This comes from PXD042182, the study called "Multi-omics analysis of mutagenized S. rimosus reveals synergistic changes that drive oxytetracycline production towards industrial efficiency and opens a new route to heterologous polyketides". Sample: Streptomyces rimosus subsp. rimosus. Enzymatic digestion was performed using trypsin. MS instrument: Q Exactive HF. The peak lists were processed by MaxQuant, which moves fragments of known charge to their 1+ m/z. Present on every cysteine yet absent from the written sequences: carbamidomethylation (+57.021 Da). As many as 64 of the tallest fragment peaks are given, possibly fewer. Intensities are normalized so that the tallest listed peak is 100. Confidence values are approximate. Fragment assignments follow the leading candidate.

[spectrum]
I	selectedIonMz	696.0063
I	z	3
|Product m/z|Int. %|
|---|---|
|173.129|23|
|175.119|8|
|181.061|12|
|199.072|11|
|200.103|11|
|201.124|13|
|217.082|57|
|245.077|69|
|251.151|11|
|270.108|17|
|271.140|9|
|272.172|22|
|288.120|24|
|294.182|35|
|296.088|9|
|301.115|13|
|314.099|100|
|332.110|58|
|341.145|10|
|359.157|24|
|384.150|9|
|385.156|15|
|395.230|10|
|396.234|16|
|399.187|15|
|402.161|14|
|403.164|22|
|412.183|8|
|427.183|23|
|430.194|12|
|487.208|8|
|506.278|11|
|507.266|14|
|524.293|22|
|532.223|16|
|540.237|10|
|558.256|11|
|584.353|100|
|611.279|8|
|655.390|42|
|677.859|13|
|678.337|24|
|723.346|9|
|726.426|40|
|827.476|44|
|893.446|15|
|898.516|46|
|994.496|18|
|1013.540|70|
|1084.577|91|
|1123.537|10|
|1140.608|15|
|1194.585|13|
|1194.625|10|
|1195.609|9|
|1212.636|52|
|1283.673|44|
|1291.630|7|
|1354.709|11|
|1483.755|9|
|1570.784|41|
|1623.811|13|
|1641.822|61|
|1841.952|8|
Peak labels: y1 at 175.12, y2 at 272.17, y5 at 584.35, y6 at 655.39, y7 at 726.43, y8 at 827.48, y9 at 898.52, y10 at 1013.54, y11 at 1084.58, y12 at 1212.64, y13 at 1283.67, y14 at 1354.71, y14 2+ at 677.86, y15 at 1483.76, y16 at 1570.78, y17 at 1641.82, y19 at 1841.95, b2 at 245.08, b3 at 332.11, y12-H2O at 1194.63, y12-NH3 at 1195.61, y17-H2O at 1623.81, b3-H2O at 314.10, b4-H2O at 427.18, a2 at 217.08, internal SI-CO at 173.13, internal AQ at 200.10, internal SI at 201.12, internal ASE-H2O at 270.11, internal AAQ at 271.14, internal ASE at 288.12, internal ASEA at 359.16
ID: DESIASEAAQADATAAPSKPR - 99%
Formula: C85H140N26O35
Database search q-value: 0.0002
Protein's organism: Streptomyces rimosus
Residues the ladder does not order: D1-E2, P17-K19